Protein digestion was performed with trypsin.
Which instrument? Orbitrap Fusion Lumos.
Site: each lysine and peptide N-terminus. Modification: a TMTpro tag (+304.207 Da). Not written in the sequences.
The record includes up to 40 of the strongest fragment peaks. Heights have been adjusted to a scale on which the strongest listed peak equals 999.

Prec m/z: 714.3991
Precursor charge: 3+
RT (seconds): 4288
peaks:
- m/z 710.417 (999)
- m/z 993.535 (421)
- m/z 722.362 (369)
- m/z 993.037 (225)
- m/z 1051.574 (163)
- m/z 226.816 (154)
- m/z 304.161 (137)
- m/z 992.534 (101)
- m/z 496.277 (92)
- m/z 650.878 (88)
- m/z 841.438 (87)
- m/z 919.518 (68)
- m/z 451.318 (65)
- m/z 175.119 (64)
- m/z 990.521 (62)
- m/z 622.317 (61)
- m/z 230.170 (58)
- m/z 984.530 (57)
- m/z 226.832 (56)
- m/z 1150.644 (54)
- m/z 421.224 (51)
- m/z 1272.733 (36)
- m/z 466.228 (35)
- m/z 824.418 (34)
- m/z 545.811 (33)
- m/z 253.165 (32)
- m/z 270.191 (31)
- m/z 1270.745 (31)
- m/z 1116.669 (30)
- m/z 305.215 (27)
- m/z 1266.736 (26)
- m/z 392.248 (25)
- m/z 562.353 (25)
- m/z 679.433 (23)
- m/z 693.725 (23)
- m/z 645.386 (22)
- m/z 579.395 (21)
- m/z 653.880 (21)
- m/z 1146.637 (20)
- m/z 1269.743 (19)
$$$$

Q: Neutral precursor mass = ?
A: 2140.175 Da. Working: subtract the proton mass 1.00728 from the m/z, then multiply by 3.

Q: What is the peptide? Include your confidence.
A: SAGSDIRVPLPPLTEER
Est. probability: 99%
Next best: n/a

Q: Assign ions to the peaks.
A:
m/z 175.119: y1
m/z 270.191: internal-IR
m/z 304.161: y2
m/z 305.215: whole tag
m/z 392.248: b1
m/z 421.224: y7^2
m/z 496.277: b7^2
m/z 545.811: b8^2
m/z 650.878: b10^2
m/z 653.880: y11^2
m/z 710.417: y12^2
m/z 722.362: b5
m/z 824.418: y7-NH3
m/z 841.438: y7
m/z 919.518: b15^2
m/z 1051.574: y9
m/z 1150.644: y10

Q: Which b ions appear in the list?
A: b1, b5, b7, b8, b10 and b15.

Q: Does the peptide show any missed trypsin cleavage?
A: The chain stayed uncut after R7, which makes 1.